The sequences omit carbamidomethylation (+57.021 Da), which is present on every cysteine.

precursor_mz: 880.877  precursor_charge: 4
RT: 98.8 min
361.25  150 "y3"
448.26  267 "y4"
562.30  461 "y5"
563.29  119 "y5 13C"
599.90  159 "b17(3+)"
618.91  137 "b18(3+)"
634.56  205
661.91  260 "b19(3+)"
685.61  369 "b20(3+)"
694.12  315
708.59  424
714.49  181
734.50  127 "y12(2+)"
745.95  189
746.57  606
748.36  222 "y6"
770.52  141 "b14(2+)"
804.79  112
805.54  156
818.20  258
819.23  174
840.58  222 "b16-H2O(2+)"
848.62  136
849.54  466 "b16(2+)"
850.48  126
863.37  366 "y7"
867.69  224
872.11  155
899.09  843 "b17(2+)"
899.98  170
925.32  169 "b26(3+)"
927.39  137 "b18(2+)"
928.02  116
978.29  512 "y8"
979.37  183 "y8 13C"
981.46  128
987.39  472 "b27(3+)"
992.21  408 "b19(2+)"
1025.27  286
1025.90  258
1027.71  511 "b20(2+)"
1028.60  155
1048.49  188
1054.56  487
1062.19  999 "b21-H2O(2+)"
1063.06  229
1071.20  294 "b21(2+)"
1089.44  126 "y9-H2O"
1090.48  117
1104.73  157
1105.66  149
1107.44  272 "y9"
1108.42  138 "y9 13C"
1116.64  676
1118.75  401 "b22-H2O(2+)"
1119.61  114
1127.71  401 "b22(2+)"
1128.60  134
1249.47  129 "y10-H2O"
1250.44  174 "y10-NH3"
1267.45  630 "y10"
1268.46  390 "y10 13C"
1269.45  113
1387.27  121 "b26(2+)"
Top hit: THTN(deam)ISESHPN(deam)ATFSAVGEASICEDDWNSGER [medium]
Neutral mass: 3519.479 Da

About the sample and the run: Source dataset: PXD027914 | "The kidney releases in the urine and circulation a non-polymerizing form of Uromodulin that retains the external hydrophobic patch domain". The origin of the sample is Homo sapiens. Sample conditions: method: Orbitrap Fusion Lumos, trypsin digest, CID. Proteolysis: trypsin. Method used for fragmentation: CID. Low-resolution MS/MS; allow 0.5 m/z on fragment masses.